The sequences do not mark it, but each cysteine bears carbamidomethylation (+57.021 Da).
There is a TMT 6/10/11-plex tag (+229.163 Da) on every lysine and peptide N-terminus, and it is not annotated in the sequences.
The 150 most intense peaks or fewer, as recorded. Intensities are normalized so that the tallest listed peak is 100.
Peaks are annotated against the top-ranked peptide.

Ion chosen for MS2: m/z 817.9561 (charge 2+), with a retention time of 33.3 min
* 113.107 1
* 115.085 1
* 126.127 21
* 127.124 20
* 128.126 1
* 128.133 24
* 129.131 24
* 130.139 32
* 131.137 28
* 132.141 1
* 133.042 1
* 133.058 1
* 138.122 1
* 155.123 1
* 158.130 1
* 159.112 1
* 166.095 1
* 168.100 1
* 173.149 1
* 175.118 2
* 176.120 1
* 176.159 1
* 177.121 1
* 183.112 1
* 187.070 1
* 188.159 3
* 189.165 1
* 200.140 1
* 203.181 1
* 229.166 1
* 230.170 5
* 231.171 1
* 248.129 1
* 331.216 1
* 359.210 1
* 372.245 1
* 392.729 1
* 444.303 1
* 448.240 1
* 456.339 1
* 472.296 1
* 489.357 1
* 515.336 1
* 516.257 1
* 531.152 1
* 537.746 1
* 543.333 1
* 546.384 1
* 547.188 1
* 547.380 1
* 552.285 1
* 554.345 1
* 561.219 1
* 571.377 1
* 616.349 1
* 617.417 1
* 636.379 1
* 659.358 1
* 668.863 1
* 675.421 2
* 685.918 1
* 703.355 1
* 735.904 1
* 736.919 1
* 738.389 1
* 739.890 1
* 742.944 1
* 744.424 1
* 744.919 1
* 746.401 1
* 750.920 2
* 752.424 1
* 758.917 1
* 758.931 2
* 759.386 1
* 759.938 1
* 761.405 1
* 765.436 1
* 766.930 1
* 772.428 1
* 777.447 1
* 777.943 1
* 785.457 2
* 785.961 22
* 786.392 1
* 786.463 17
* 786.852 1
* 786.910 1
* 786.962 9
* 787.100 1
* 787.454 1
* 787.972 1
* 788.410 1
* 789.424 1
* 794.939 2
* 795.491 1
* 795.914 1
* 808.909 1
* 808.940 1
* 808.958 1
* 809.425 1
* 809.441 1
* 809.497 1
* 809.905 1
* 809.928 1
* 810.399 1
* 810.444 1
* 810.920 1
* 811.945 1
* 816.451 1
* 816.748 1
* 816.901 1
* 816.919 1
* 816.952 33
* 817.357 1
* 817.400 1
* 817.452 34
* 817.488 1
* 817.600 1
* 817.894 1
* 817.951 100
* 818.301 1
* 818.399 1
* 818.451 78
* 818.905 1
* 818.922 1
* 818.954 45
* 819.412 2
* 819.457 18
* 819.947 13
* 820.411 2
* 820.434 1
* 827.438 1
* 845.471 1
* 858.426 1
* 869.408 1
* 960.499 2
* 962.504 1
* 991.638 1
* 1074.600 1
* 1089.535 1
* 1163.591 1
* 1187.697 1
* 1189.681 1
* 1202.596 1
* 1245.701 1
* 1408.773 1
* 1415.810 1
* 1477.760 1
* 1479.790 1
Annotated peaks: 489.357 y2 +LK, 546.384 y3 +G, 675.421 y4 +E, 1074.600 y8, 1187.697 y9 +L, 448.240 b2 +AM[+15.9949], 746.401 b5 +LGQ, 845.471 b6 +V, 960.499 b7 +D, 1089.535 b8 +E, 772.428 y5-H2O, 659.358 y10-NH3^2, 554.345 b4-CH4SO, 785.961 prec-CH4SO^2, 808.958 prec-H2O^2, 809.441 prec-NH3^2, 230.170 whole tag, 126.127 reporter, 127.124 reporter, 128.126 reporter, 128.133 reporter, 129.131 reporter, 130.139 reporter, 131.137 reporter, 132.141 reporter iso1, 231.171 whole tag iso1, 786.463 prec-CH4SO^2 iso1, 786.962 prec-CH4SO^2 iso2
Top hit: AM[+15.9949]LGQVDEGLK
Confidence: toss-up, 60%
Lower-ranked matches: other - toss-up, 40%

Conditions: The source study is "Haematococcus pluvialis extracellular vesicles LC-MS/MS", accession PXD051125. Recorded for this sample: organism: Haematococcus pluvialis; material: extracellular vesicles from culture medium; treatment: high light (350 µmol/m2/s) and sodium acetate (45 mM) stress; extract: exosome protein extraction kit, tryptic peptides; method: TMT labelling, HPLC fractionation, LC-MS/MS. Peptides were generated by digestion with trypsin.